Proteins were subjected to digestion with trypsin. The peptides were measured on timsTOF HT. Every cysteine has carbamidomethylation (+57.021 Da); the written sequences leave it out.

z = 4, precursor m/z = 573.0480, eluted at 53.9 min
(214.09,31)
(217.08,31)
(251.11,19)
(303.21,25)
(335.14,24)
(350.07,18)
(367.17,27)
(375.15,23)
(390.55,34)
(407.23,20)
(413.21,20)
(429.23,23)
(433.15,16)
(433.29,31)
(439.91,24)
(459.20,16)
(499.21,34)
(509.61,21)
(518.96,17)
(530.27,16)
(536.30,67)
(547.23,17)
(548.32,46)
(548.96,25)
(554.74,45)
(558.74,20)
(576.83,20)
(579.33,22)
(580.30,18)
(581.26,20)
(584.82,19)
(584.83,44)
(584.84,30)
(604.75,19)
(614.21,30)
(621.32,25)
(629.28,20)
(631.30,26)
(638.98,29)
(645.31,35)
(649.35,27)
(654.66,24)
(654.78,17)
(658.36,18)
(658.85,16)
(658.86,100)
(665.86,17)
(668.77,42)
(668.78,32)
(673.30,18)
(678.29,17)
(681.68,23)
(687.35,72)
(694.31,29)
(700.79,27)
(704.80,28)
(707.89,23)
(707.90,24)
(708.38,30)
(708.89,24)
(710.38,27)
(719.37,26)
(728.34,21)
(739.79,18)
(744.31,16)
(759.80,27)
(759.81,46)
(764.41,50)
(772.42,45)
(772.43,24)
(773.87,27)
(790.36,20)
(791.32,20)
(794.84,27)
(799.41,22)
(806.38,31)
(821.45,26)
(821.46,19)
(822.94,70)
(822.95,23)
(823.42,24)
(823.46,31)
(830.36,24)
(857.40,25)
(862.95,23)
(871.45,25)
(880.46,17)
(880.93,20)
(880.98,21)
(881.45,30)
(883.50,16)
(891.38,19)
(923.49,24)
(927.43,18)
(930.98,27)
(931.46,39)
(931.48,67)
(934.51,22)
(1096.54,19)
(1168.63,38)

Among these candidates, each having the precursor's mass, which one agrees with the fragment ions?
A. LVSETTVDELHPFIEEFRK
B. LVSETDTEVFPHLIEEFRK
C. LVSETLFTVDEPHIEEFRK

Candidate B.

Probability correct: 0.99
Fragment annotation: 303.21 y2 | 579.33 y4 | 708.38 y5 | 821.46 y6 | 536.30 y8 2+ | 1168.63 y9 | 584.83 y9 2+ | 658.36 y10 2+ | 707.89 y11 2+ | 772.42 y12 2+ | 822.94 y13 2+ | 548.96 y13 3+ | 880.46 y14 2+ | 930.98 y15 2+ | 429.23 b4 | 645.31 b6 | 649.35 y10-H2O 2+ | 871.45 y14-H2O 2+ | 728.34 b7-H2O | 857.40 b8-H2O